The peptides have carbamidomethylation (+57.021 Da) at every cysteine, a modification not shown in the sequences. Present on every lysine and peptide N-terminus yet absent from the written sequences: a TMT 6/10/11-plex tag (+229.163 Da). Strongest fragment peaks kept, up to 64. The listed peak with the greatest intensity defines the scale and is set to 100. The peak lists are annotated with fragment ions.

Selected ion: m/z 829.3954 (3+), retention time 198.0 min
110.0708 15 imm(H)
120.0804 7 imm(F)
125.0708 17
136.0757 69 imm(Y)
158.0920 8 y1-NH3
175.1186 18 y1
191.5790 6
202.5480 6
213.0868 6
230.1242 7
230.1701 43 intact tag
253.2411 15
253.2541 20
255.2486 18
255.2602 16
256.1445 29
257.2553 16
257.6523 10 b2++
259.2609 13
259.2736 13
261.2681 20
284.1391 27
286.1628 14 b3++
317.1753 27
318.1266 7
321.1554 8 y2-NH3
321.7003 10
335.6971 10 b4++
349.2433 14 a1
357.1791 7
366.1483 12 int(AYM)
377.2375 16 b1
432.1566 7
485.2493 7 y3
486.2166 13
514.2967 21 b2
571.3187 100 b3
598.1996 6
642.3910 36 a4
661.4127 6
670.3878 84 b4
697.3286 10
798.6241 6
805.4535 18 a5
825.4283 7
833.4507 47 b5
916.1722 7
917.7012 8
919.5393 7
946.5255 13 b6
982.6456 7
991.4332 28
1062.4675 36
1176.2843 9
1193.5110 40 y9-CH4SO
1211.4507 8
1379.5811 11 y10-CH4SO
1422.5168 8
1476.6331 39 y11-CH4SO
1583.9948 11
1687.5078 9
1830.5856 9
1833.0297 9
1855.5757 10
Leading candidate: FHGVYLPWM[Oxidation]AYMEMFYR - low; else FHGVYLPWMAYM[Oxidation]EMFYR - very low; else FHGVYLPWMAYMEM[Oxidation]FYR - very low
Source protein: Vitellogenin (MGAL_10B083961, A0A8B6F3S5)
Position in protein: 2215-2231
Observed mass: 2485.164 Da

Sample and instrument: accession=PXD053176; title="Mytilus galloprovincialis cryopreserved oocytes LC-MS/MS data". Sample: Mytilus galloprovincialis. Conditions of this sample: material: oocytes; multiplexed conditions: seawater control, DMSO 1.5 M, ethylene glycol 1.5 M, each cryoprotectant with flash freezing or monitored slow freezing; fraction: 8. Digestion of the proteins employed trypsin. Spectra were acquired on LTQ Orbitrap Elite.